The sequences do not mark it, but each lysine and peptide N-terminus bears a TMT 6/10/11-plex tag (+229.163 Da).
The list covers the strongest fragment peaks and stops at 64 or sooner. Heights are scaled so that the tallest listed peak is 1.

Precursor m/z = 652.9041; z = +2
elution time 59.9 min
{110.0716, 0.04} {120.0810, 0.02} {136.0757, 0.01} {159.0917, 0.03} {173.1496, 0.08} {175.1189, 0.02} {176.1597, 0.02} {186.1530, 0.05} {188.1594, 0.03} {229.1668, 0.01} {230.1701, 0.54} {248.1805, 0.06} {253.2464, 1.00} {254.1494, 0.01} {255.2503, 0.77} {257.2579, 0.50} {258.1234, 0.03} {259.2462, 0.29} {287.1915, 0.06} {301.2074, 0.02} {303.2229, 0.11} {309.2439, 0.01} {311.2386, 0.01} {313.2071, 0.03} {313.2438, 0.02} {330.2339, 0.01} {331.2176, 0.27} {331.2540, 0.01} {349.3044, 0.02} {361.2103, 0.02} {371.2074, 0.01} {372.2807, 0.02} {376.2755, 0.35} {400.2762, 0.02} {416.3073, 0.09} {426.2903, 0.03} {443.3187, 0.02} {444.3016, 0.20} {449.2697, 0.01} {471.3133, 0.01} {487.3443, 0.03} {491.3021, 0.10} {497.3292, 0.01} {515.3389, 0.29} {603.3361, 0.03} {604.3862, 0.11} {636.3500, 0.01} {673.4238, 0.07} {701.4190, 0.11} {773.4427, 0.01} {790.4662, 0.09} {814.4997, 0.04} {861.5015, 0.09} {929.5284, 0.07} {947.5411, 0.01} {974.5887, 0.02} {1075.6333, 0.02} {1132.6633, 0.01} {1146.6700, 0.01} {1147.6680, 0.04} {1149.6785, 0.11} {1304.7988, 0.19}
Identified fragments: 159.0917: immonium W; 230.1701: cleaved tag; 303.2229: a1; 331.2176: b1; 371.2074: IAW internal; 376.2755: y1; 416.3073: a2; 426.2903: b2-18; 444.3016: b2; 487.3443: a3; 491.3021: y2; 497.3292: b3-18; 515.3389: b3; 604.3862: y3; 673.4238: a4; 701.4190: b4; 773.4427: y4-17; 790.4662: y4; 814.4997: b5; 861.5015: y5; 929.5284: b6; 974.5887: y6; 1304.7988: parent
Suggested sequence: TIAWLDK, 99%
Modifications: only the fixed ones; Calculated monoisotopic mass: 1303.7906 Da; Residues whose order the peaks leave open: none

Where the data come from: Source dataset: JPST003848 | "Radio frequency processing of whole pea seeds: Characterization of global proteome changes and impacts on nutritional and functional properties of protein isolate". Source organism: Lathyrus oleraceus subsp. oleraceus. Sample conditions: material: seed protein isolate. Digest: trypsin. Acquired on Q Exactive.